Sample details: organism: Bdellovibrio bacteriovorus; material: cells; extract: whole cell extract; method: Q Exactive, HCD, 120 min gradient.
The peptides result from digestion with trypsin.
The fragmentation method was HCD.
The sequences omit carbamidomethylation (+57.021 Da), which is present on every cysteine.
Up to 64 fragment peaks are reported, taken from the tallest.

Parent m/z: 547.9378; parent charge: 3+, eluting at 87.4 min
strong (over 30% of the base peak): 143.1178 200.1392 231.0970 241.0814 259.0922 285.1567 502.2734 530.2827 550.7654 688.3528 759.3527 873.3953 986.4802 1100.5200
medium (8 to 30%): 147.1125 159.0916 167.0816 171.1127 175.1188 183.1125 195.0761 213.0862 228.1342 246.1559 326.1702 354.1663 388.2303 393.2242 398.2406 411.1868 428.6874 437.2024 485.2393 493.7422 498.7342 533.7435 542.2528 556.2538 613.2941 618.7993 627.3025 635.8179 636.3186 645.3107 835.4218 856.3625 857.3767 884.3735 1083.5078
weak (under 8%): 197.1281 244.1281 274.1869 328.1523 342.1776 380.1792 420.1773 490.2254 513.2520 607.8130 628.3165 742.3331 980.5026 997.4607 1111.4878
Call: EEIGINLNNDHFAR
Conf.: almost certain, 99%
Mods: none
Chemical formula: C70H108N22O24
Monoisotopic mass: 1640.7907 Da
Matched intensity: 70%
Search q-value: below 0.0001
Species: Bdellovibrio bacteriovorus
Assignments:
mz,ion
143.12,int(IG-CO)
171.11,int(IG)
175.12,y1
200.14,int(IN-CO)
228.13,int(IN)
231.10,a2
241.08,b2-H2O
246.16,y2
259.09,b2
285.16,int(GIN)
342.18,int(NLN)
354.17,b3-H2O
380.18,y6++
393.22,y3
398.24,int(IGIN)
411.19,b4-H2O
428.69,y7-NH3++
437.20,y7++
493.74,y8++
513.25,y4-NH3
530.28,y4
550.77,y9++
627.30,y5-H2O
635.82,y11++
636.32,y11++ M+1
645.31,y5
742.33,y6-NH3
759.35,y6
856.36,y7-NH3
873.40,y7
986.48,y8
1100.52,y9